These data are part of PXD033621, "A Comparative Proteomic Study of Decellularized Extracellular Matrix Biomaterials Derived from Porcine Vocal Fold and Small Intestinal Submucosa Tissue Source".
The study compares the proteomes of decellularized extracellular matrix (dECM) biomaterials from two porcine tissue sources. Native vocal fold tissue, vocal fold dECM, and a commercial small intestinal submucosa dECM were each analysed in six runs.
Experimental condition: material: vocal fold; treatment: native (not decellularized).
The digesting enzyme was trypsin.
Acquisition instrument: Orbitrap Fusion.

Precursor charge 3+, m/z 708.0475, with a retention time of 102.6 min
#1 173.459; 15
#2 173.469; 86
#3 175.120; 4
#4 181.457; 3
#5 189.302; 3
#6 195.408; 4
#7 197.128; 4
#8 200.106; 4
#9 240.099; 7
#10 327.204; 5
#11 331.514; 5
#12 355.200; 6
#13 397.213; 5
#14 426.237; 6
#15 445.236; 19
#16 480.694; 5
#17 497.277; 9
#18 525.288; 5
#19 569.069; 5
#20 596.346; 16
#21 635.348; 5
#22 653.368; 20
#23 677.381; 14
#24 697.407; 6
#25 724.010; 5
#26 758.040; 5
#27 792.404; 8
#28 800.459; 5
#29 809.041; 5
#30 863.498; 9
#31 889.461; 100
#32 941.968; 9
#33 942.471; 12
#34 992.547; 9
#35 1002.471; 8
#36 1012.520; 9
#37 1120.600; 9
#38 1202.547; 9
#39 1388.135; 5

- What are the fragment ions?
  y1 +R = 175.120, y5 = 677.381, y6 +D = 792.404, y7 +P = 889.461, y7++ = 445.236, b4 = 355.200, b5 +A = 426.237, b6 +A = 497.277, b7 +V = 596.346, b8 +G = 653.368, b10 +PI = 863.498, b11 +E = 992.547, b12 +Q = 1120.600, b8-H2O = 635.348, a4 = 327.204, GPIE internal = 397.213

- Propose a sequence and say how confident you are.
  SPAVAAVGPIEQLPDFNQIR, 0.99

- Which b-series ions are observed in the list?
  b4, b5, b6, b7, b8, b10, b11 and b12.